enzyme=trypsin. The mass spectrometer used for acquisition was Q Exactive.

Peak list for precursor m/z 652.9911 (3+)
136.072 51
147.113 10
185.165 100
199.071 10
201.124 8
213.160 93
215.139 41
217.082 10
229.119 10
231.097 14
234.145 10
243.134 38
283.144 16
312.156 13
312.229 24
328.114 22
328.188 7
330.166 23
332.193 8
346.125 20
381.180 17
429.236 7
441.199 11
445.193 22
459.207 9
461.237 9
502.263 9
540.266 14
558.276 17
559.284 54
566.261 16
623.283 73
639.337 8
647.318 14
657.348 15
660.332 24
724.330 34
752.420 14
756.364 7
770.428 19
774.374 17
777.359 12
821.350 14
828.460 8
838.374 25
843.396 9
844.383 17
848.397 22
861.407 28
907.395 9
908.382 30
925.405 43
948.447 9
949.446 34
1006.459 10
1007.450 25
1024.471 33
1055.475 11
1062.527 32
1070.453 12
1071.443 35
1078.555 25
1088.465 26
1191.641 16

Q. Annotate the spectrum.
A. y1 at 147.113, a2 at 185.165, int DT-H2O at 199.071, int LD-CO at 201.124, b2 at 213.160, int DT at 217.082, int LD at 229.119, int TE at 231.097, y2 at 234.145, int LDT-H2O at 312.156, b3 at 312.229, int DTE-H2O at 328.114, int VLD at 328.188, int LDT at 330.166, int DTE at 346.125, y3 at 381.180, int VLDT at 429.236, int DTEV at 445.193, int LDTE at 459.207, y5-CH4SO at 502.263, y6-CH4SO at 559.284, y5 at 566.261, y6 at 623.283, precursor-NH3³⁺ at 647.318, y7-CH4SO at 660.332, y7 at 724.330, b7-H2O at 752.420, b7 at 770.428, y8-CH4SO at 774.374, y8-NH3 at 821.350, y8 at 838.374, y9-CH4SO at 861.407, y9-H2O at 907.395, y9-NH3 at 908.382, y9 at 925.405, y10-CH4SO at 1024.471, y10-H2O at 1070.453, y10-NH3 at 1071.443, y10 at 1088.465

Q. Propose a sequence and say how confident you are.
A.
1. VLVLDTEVYSNTGGQM[Oxidation]SK | near certain, 99%

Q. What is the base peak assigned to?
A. The peak at m/z 185.165 is assigned to a2, which represents the first 2 residues (VL), charge 1+, minus CO.

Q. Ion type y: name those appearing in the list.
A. y1, y2, y3, y5, y6, y7, y8, y9 and y10.